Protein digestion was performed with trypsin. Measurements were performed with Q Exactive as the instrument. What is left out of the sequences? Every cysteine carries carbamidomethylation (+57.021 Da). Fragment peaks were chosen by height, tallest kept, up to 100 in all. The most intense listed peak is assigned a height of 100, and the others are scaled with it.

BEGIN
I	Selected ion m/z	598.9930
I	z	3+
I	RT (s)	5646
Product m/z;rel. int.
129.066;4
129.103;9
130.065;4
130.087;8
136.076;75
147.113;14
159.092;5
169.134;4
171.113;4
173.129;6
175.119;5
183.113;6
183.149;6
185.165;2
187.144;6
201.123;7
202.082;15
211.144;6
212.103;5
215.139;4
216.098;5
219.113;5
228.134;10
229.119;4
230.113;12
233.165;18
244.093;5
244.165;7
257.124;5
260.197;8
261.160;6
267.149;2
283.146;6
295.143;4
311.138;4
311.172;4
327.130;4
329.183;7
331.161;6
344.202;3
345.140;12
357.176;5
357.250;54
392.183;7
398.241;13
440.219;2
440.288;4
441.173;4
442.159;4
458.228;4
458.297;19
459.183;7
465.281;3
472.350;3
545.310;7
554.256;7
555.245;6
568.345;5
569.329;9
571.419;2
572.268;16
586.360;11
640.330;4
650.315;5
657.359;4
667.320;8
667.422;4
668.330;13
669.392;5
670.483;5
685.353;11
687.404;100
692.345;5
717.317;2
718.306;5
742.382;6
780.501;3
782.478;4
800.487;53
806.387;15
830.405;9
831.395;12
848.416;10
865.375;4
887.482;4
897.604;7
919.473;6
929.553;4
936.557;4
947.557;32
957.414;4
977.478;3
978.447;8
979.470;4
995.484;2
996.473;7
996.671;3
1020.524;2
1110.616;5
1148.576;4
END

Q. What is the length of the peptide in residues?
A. 15 amino acid residues.

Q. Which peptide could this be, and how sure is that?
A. LNTQDLYFITQTPLK - high

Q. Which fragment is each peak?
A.
* 129.10 = y1-18
* 130.09 = y1-17
* 136.08 = imm Y
* 147.11 = y1
* 183.15 = int. PL-28
* 187.14 = int. IT-28
* 201.12 = int. DL-28
* 211.14 = int. PL
* 212.10 = int. TQ-18
* 215.14 = int. IT
* 216.10 = int. NT
* 228.13 = b2
* 229.12 = int. DL
* 230.11 = int. TQ
* 233.17 = int. FI-28
* 244.09 = int. QD
* 260.20 = y2
* 261.16 = int. FI
* 283.15 = int. YF-28
* 311.14 = int. YF
* 311.17 = b3-18
* 327.13 = int. TQD-18
* 329.18 = b3
* 331.16 = int. TQT
* 344.20 = y6^2
* 345.14 = int. TQD
* 357.18 = int. QDL
* 357.25 = y3
* 392.18 = int. DLY
* 440.29 = y4-18
* 458.23 = int. TQDL
* 458.30 = y4
* 459.18 = int. NTQD
* 465.28 = y8-18^2
* 554.26 = b5-18
* 555.25 = b5-17
* 568.35 = y5-18
* 569.33 = y5-17
* 572.27 = b5
* 586.36 = y5
* 657.36 = a6
* 668.33 = b6-17
* 669.39 = y6-18
* 685.35 = b6
* 687.40 = y6
* 782.48 = y7-18
* 800.49 = y7
* 830.41 = b7-18
* 831.40 = b7-17
* 848.42 = b7
* 929.55 = y8-18
* 947.56 = y8
* 977.48 = b8-18
* 995.48 = b8
* 1110.62 = y9

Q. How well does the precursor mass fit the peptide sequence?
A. By calculation the m/z is 598.9927, which means an error of +0.5 ppm.

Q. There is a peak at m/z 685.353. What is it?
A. That's b6 at m/z 685.353, in other words the first 6 residues (LNTQDL), charge 1+.

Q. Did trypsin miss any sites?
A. None present.